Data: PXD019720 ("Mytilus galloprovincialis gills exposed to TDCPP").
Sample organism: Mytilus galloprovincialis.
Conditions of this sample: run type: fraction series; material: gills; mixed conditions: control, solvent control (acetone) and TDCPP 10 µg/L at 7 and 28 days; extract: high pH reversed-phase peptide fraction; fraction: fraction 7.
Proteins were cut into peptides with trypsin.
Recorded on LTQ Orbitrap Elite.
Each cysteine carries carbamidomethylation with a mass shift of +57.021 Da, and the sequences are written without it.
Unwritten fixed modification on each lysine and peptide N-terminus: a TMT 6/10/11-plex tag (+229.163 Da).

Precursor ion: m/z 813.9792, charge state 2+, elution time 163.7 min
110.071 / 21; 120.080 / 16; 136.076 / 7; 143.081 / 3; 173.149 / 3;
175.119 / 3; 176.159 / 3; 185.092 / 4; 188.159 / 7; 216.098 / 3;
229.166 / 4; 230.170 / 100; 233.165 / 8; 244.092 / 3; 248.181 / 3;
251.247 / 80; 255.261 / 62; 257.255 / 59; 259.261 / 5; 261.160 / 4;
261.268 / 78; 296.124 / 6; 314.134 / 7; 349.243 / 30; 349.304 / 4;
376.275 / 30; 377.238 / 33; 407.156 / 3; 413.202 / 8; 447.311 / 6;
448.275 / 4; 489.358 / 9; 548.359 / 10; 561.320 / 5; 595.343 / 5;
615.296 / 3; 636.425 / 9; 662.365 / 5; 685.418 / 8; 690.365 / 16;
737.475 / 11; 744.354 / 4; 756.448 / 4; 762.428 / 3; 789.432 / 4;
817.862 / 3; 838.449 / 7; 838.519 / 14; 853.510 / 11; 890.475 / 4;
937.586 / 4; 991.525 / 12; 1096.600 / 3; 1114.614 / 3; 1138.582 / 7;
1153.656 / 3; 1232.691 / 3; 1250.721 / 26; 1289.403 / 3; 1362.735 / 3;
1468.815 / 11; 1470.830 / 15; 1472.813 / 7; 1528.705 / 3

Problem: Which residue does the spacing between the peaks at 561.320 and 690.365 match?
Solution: Gap: 129.045 | Match: glutamate (E) | Residue mass: 129.043

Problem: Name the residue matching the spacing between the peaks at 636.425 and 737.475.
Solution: It works out to 101.050, which fits threonine (T) (residue mass 101.048).

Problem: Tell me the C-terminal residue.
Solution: K, that is, lysine.

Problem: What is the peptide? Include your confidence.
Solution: FPSEVTTFIK [near certain]

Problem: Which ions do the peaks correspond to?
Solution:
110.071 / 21 ?; 120.080 / 16 immonium F; 136.076 / 7 ?; 143.081 / 3 ?; 173.149 / 3 ?;
175.119 / 3 ?; 176.159 / 3 ?; 185.092 / 4 ?; 188.159 / 7 ?; 216.098 / 3 ?;
229.166 / 4 ?; 230.170 / 100 whole tag; 233.165 / 8 ?; 244.092 / 3 ?; 248.181 / 3 ?;
251.247 / 80 ?; 255.261 / 62 ?; 257.255 / 59 ?; 259.261 / 5 ?; 261.160 / 4 ?;
261.268 / 78 ?; 296.124 / 6 internal PSE-H2O; 314.134 / 7 internal PSE; 349.243 / 30 a1; 349.304 / 4 ?;
376.275 / 30 y1; 377.238 / 33 b1; 407.156 / 3 ?; 413.202 / 8 internal PSEV; 447.311 / 6 ?;
448.275 / 4 ?; 489.358 / 9 y2; 548.359 / 10 ?; 561.320 / 5 b3; 595.343 / 5 ?;
615.296 / 3 internal PSEVTT; 636.425 / 9 y3; 662.365 / 5 a4; 685.418 / 8 ?; 690.365 / 16 b4;
737.475 / 11 y4; 744.354 / 4 ?; 756.448 / 4 ?; 762.428 / 3 ?; 789.432 / 4 b5;
817.862 / 3 ?; 838.449 / 7 ?; 838.519 / 14 y5; 853.510 / 11 ?; 890.475 / 4 b6;
937.586 / 4 y6; 991.525 / 12 b7; 1096.600 / 3 ?; 1114.614 / 3 ?; 1138.582 / 7 b8;
1153.656 / 3 y8; 1232.691 / 3 y9-H2O; 1250.721 / 26 y9; 1289.403 / 3 ?; 1362.735 / 3 ?;
1468.815 / 11 ?; 1470.830 / 15 ?; 1472.813 / 7 ?; 1528.705 / 3 ?

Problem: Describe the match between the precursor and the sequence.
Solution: Theory gives m/z 813.9790; the error is then +0.3 ppm.

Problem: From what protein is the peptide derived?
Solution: Transportin-1 (MGAL_10B025294, A0A8B6FZN2), residues 81 to 90.

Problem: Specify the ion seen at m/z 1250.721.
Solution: The ion at m/z 1250.721 is y9, corresponding to the last 9 residues (PSEVTTFIK), charge 1+.